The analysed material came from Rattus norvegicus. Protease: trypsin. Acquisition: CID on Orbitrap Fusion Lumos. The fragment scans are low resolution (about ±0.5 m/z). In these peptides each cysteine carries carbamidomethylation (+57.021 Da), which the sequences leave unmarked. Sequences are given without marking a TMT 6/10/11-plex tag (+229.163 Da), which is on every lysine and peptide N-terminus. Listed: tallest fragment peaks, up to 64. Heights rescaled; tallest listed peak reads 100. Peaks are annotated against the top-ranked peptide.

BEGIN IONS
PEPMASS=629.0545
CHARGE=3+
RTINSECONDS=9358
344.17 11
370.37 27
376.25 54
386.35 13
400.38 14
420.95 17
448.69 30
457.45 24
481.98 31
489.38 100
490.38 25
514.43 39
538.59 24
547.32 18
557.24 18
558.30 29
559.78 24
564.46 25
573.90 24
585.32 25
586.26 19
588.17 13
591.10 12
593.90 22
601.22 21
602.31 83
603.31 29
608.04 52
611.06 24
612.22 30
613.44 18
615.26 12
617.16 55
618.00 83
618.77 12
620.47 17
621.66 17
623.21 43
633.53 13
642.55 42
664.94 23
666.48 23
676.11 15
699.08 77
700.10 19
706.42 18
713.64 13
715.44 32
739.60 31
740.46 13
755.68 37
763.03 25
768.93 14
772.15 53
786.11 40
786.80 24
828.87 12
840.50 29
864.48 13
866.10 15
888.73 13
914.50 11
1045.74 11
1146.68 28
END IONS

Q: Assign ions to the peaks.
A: 376.25: y1 +K, 489.38: y2 +L, 602.31: y3 +L, 739.60: y4 +H, 370.37: y4++, 840.50: y5 +T, 420.95: y5++, 558.30: b4, 1146.68: b10, 573.90: b10++, 642.55: b11++ +H, 699.08: b12++ +L, 755.68: b13++ +L, 914.50: b8-H2O, 514.43: b9-H2O++, 633.53: b11-H2O++, 623.21: precursor-H2O+++, 490.38: y2 iso1, 603.31: y3 iso1, 740.46: y4 iso1

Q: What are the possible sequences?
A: SGLAATTTITHLLK
ID confidence: high, 99%
Other contenders: none close